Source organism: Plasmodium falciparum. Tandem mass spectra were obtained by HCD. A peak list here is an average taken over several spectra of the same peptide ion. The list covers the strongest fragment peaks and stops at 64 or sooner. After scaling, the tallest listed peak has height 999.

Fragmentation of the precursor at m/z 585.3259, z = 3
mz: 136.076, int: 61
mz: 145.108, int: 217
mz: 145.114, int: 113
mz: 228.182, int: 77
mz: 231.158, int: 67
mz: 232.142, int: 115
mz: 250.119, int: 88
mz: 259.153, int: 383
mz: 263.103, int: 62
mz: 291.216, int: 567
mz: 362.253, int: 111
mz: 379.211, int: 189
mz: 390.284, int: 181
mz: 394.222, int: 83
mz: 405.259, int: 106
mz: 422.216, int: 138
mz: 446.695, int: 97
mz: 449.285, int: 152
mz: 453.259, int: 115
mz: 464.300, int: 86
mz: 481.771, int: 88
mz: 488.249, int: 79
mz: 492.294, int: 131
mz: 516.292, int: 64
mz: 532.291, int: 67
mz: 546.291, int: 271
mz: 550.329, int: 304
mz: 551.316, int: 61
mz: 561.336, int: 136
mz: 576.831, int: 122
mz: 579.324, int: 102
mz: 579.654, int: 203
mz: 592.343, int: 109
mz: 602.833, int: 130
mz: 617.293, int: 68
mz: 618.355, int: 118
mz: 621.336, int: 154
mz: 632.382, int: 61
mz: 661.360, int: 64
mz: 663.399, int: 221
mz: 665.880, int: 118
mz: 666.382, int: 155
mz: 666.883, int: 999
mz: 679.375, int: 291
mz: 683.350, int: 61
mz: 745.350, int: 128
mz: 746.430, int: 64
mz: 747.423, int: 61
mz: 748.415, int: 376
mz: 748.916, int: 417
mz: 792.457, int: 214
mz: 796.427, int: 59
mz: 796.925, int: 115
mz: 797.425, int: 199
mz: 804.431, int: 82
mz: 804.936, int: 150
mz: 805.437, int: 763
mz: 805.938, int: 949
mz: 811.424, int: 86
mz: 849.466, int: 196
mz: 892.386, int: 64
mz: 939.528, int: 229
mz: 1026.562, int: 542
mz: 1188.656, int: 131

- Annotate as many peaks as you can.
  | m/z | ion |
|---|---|
| 291.216 | y1+ +K[iTRAQ4plex] |
| 390.284 | y2+ +V |
| 663.399 | y4+ +LC[Carbamidomethyl] |
| 849.466 | y6+ +GE |
| 561.336 | y7++ +K[iTRAQ4plex] |
| 618.355 | y8++ +N |
| 666.883 | y9++ +P |
| 748.415 | y10++ +Y |
| 259.153 | b1+ +[iTRAQ4plex]-N |
| 422.216 | b2+ +Y |
| 453.259 | b5++ +PNK[iTRAQ4plex] |
| 481.771 | b6++ +G |
| 546.291 | b7++ +E |
| 602.833 | b8++ +L |
| 231.158 | a1+ |
| 394.222 | a2+ |
| 579.324 | parent-H2O+++ |
| 579.654 | parent-NH3+++ |
| 136.076 | immonium Y |
| 145.108 | tag ion |
| 748.916 | y10++ isotope |

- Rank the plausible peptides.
  1. [iTRAQ4plex]-NYPNK[iTRAQ4plex]GELC[Carbamidomethyl]VK[iTRAQ4plex] - firm